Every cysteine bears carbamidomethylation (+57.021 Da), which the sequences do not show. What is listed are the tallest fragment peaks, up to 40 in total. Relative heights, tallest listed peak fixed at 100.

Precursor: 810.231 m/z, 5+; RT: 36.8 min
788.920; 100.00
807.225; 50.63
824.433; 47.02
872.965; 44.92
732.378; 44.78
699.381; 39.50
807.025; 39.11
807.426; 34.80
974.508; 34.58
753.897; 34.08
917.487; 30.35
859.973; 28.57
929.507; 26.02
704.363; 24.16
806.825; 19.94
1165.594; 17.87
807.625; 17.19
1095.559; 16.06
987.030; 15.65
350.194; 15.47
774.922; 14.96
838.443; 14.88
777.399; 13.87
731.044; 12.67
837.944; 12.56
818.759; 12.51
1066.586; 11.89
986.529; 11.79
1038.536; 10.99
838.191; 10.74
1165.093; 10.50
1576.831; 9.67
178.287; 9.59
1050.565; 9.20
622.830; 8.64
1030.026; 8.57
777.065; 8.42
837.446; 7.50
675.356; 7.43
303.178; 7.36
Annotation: 303.178 y2, 350.194 y6^2, 622.830 y11^2, 675.356 b12^2, 699.381 y6, 704.363 y12^2, 732.378 b13^2, 753.897 y13^2, 777.065 b21^3, 777.399 b21^3 M+1, 788.920 b14^2, 806.825 prec-NH3^5, 807.025 prec-NH3^5 M+1, 807.225 prec-NH3^5 M+2, 807.426 prec-NH3^5 M+3, 824.433 y22^3, 837.446 b15^2, 837.944 b15^2 M+1, 838.443 b15^2 M+2, 859.973 y15^2, 872.965 b16^2, 917.487 y16^2, 929.507 b17^2, 974.508 y17^2, 986.529 b18^2, 987.030 b18^2 M+1, 1030.026 y18-NH3^2, 1038.536 y18^2, 1050.565 y9, 1066.586 b9, 1095.559 y19^2, 1165.093 b21^2, 1165.594 b21^2 M+1, 1576.831 b14
Putative peptide: LFLTHGHLFGPENLPALNQNDVLVYGHTHLPVAEQR (probable)
Chemical formula: C185H280N52O51; Cleavages seen: 17 of 35; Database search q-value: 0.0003; Neutral mass: 4046.119 Da

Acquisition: Material from Escherichia coli was analysed. Sample conditions: fraction: peptide SEC fraction 5. Proteins were subjected to digestion with trypsin. How were the spectra acquired? On Orbitrap Fusion Lumos, using HCD.